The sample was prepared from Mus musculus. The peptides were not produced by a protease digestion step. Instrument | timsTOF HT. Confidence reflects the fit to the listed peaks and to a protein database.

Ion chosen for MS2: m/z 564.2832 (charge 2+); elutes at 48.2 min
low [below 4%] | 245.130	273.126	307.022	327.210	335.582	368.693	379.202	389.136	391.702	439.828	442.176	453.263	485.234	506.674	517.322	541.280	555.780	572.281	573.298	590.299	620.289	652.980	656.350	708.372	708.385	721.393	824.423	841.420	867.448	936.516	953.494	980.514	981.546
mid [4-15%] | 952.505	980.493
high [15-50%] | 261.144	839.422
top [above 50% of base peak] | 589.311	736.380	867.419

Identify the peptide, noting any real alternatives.
  RGLFDFMLE | 0.99

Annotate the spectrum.
245.130: int. ML; 261.144: y2; 368.693: b6++; 572.281: b5-NH3; 589.311: b5; 708.385: a6; 736.380: b6; 839.422: a7; 867.419: b7